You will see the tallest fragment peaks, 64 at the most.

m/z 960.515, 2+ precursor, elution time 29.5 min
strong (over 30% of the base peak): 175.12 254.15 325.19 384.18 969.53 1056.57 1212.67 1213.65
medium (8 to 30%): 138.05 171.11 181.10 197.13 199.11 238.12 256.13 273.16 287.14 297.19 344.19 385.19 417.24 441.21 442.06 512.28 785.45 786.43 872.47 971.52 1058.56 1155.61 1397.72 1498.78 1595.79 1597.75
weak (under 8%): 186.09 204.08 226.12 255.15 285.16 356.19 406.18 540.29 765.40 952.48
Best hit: (+26)-LGGAPTGQGVSPSPSAILER
Estimated confidence: 85%
Alternative assignments: none found
Mods: an acetaldehyde adduct on the N-terminus
Calculated mass: 1919.0112 Da
Bond coverage: 13 of 19
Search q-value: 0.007
Protein match: SRC kinase signaling inhibitor 1 (Srcin1, Q9QWI6)
Protein positions: 420-439
Protein's organism: Mus musculus
Neutral mass: 1919.015 Da
Order taken from the database: L1-G2, G7-Q8, P14-I17, L18-E19
Interpreted peaks:
- 171.11: internal PT-CO
- 175.12: y(1)
- 181.10: internal PT-H2O
- 186.09: internal GQ
- 197.13: b(2)
- 199.11: internal PT
- 226.12: internal GAP
- 238.12: internal PTG-H2O
- 254.15: b(3)
- 255.15: b(3) isotope
- 256.13: internal PTG
- 287.14: y(2)-NH3
- 297.19: a(4)
- 325.19: b(4)
- 384.18: internal PTGQ
- 385.19: internal PTGQ isotope
- 417.24: y(3)
- 441.21: internal PTGQG
- 765.40: b(9)
- 785.45: y(7)
- 872.47: y(8)
- 952.48: y(9)-NH3
- 969.53: y(9)
- 1056.57: y(10)
- 1155.61: y(11)
- 1212.67: y(12)
- 1397.72: y(14)
- 1498.78: y(15)
- 1595.79: y(16)

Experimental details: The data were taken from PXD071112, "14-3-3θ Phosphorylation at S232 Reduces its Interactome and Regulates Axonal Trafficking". The sample was prepared from Mus musculus. The sample: material: cerebral cortex; genotype: 14-3-3θ S232A knock-in; sex: male; time: 3 months of age; extract: anti-14-3-3θ immunoprecipitation. The digesting enzyme was trypsin. Mass spectrometer LTQ Orbitrap Velos, fragmentation HCD.